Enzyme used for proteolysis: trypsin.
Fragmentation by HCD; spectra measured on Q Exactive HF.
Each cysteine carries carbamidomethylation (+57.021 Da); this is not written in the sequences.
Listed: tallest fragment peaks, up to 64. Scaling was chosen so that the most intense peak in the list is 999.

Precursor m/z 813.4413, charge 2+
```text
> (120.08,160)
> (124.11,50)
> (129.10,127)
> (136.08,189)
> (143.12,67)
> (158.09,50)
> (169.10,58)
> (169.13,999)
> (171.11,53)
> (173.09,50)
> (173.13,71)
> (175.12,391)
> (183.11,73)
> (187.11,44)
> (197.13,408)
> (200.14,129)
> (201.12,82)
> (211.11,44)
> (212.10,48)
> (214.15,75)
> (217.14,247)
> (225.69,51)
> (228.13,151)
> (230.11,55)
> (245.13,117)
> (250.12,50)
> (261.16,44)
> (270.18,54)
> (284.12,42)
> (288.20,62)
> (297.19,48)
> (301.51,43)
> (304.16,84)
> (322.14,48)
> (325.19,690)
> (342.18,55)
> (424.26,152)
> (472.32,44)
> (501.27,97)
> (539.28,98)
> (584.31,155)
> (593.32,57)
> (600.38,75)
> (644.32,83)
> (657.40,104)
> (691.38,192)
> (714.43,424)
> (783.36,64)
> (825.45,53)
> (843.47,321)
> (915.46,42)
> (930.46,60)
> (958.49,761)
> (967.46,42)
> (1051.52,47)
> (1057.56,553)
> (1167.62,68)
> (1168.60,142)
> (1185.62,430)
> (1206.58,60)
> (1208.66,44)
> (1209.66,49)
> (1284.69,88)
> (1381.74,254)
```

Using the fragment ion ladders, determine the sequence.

Precursor m/z = 813.4413, charge = 2+, neutral mass = 1624.868 Da.

Take water plus a proton (19.018) as the start and read the y series from the C-terminus:
y1 175.12: +156.10 = R
y2 288.20: +113.08 = L/I
y4 472.32: +184.12 = a gap that fits A + L/I (order open)
y(n) 600.38: +128.06 = a gap that fits Q, or A + G (order open)
y(n) 657.40: +57.02 = G
y(n) 714.43: +57.03 = G
y(n) 843.47: +129.04 = E
y(n) 958.49: +115.02 = D
y(n) 1057.56: +99.07 = V
y(n) 1185.62: +128.06 = Q
y(n) 1284.69: +99.07 = V
y(n) 1381.74: +97.05 = P
The gap from the last y ion to the whole peptide (MH+) is 244.14, which corresponds to a gap that fits F + P, or L/I + M (order open)

b ions in order from the N-terminus, measured from a proton (1.007):
b2 245.13: +244.12 = a gap that fits F + P, or L/I + M (order open)
b3 342.18: +97.05 = P

Putting the steps together: [gap 244.12]PVQVDEGG[gap 128.06][gap 184.12]LR. This is not a full sequence. L stands for leucine or isoleucine, which have the same mass.

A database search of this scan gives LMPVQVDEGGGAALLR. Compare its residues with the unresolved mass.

The gap of 244.12 is LM, calculated 244.125.
The gap of 128.06 is GA, calculated 128.059.
The gap of 184.12 is AL, calculated 184.121.
Calculated mass 1624.861 Da; observed 1624.868 Da.

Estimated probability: 99%
Annotated peaks:
175.12 y1
288.20 y2
472.32 y4
600.38 y6
657.40 y7
714.43 y8
843.47 y9
958.49 y10
1057.56 y11
1185.62 y12
593.32 y12 2+
1284.69 y13
1381.74 y14
691.38 y14 2+
245.13 b2
342.18 b3
158.09 y1-NH3
825.45 y9-H2O
1167.62 y12-H2O
1168.60 y12-NH3
584.31 y12-H2O 2+
217.14 a2
169.13 int. PV-CO
197.13 int. PV
200.14 int. VQ-CO
228.13 int. VQ
325.19 int. PVQ
424.26 int. PVQV